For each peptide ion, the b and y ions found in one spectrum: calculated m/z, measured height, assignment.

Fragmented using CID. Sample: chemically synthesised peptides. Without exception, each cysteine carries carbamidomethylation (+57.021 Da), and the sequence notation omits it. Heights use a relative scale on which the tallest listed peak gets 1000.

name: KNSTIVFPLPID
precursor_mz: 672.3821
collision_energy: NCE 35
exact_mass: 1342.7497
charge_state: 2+
mzs: [247.129, 344.182, 457.266, 500.795, 544.309, 549.321, 554.318, 605.863, 643.377, 701.387, 790.446, 800.455, 887.499, 913.539, 1000.583]
intensities: [10, 540, 40, 10, 140, 150, 530, 320, 990, 990, 640, 150, 20, 20, 1000]
ion: ["y2", "y3", "y4", "b9²⁺", "b5", "b10²⁺", "y5", "b11²⁺", "b6", "y6", "b7", "y7", "b8", "y8", "b9"]

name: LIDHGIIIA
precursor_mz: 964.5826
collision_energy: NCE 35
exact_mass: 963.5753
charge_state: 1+
mzs: [479.261, 536.283, 623.388, 649.367, 738.414, 762.451, 851.499, 875.535]
intensities: [50, 180, 50, 480, 80, 950, 20, 1000]
ion: ["b4", "b5", "y6", "b6", "y7", "b7", "y8", "b8"]

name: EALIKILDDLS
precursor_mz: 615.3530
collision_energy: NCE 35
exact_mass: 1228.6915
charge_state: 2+
mzs: [201.087, 219.134, 314.171, 334.161, 427.255, 449.188, 506.290, 515.313, 555.350, 562.272, 562.832, 668.434, 675.356, 781.518, 803.451, 896.545, 916.535, 1011.572, 1029.619, 1124.656]
intensities: [50, 50, 110, 30, 160, 320, 310, 50, 60, 70, 1000, 70, 110, 680, 380, 120, 160, 400, 80, 80]
ion: ["b2", "y2", "b3", "y3", "b4", "y4", "b9²⁺", "y9²⁺", "b5", "y5", "b10²⁺", "b6", "y6", "b7", "y7", "b8", "y8", "b9", "y9", "b10"]

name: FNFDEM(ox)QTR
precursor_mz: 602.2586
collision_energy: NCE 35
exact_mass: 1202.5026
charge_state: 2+
mzs: [175.119, 262.119, 276.167, 404.225, 409.187, 471.703, 524.214, 528.724, 551.261, 653.257, 680.303, 795.330, 800.292, 928.351, 942.399, 1029.398, 1056.442]
intensities: [30, 450, 90, 110, 160, 230, 120, 100, 190, 60, 250, 560, 30, 50, 1000, 50, 30]
ion: ["y1", "b2", "y2", "y3", "b3", "y7²⁺", "b4", "y8²⁺", "y4", "b5", "y5", "y6", "b6", "b7", "y7", "b8", "y8"]

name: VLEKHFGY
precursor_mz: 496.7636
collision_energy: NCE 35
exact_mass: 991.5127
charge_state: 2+
mzs: [182.081, 213.160, 239.103, 342.202, 377.716, 386.171, 390.687, 406.227, 447.229, 470.297, 523.230, 607.356, 651.325, 754.425, 780.367, 811.446, 893.452]
intensities: [230, 280, 120, 70, 70, 150, 140, 330, 590, 40, 120, 60, 250, 170, 1000, 290, 110]
ion: ["y1", "b2", "y2", "b3", "b6²⁺", "y3", "y6²⁺", "b7²⁺", "y7²⁺", "b4", "y4", "b5", "y5", "b6", "y6", "b7", "y7"]

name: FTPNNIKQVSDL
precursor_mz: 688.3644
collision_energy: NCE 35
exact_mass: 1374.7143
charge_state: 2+
mzs: [247.129, 249.123, 334.161, 521.788, 561.288, 564.306, 574.262, 614.830, 622.817, 802.467, 815.441, 916.510, 1042.568, 1127.605, 1129.600]
intensities: [10, 20, 20, 20, 20, 1000, 30, 70, 150, 20, 10, 20, 80, 60, 20]
ion: ["y2", "b2", "y3", "b9²⁺", "y5", "y10²⁺", "b5", "y11²⁺", "b11²⁺", "y7", "b7", "y8", "b9", "y10", "b10"]

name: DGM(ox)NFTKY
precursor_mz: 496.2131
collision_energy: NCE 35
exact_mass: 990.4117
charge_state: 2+
mzs: [182.081, 310.176, 320.091, 405.676, 410.189, 411.224, 434.134, 438.700, 558.292, 581.202, 672.335, 682.250, 810.345, 819.371]
intensities: [741, 466, 103, 241, 121, 345, 69, 103, 86, 259, 224, 396, 1000, 17]
ion: ["y1", "y2", "b3", "b7²⁺", "y6²⁺", "y3", "b4", "y7²⁺", "y4", "b5", "y5", "b6", "b7", "y6"]

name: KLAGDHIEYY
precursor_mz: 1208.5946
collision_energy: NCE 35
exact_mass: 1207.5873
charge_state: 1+
mzs: [485.272, 587.271, 622.331, 724.330, 735.415, 839.357, 864.457, 896.378, 967.416, 1027.521, 1080.500]
intensities: [40, 10, 90, 330, 400, 20, 490, 80, 140, 1000, 160]
ion: ["b5", "y4", "b6", "y5", "b7", "y6", "b8", "y7", "y8", "b9", "y9"]

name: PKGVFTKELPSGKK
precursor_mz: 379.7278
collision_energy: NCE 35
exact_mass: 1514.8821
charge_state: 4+
mzs: [147.113, 166.618, 172.776, 191.626, 226.155, 258.661, 265.160, 275.208, 283.176, 296.504, 315.684, 329.866, 332.229, 334.199, 366.550, 382.245, 395.561, 411.912, 414.568, 419.261, 430.919, 443.771, 444.253, 457.266, 473.617, 494.295, 500.795, 516.314, 529.313, 549.321, 567.830, 592.837, 617.364, 621.348, 629.398, 630.361, 645.874, 758.441]
intensities: [83, 17, 33, 17, 167, 383, 67, 33, 100, 83, 167, 83, 383, 150, 583, 67, 100, 50, 33, 633, 467, 133, 367, 333, 650, 333, 1000, 400, 117, 67, 283, 33, 33, 50, 50, 117, 83, 67]
ion: ["y1", "y3²⁺", "y5³⁺", "b4²⁺", "b2", "y5²⁺", "b5²⁺", "y2", "b3", "b8³⁺", "b6²⁺", "y9³⁺", "y3", "b9³⁺", "b10³⁺", "b4", "b11³⁺", "y11³⁺", "b12³⁺", "y4", "y12³⁺", "y8²⁺", "b8²⁺", "b13³⁺", "y13³⁺", "y9²⁺", "b9²⁺", "y5", "b5", "b10²⁺", "y10²⁺", "b11²⁺", "y11²⁺", "b12²⁺", "y6", "b6", "y12²⁺", "y7"]

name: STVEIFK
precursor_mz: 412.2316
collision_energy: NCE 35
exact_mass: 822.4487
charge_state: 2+
mzs: [189.087, 294.181, 318.192, 536.308, 635.376]
intensities: [262, 48, 48, 190, 1000]
ion: ["b2", "y2", "y5²⁺", "y4", "y5"]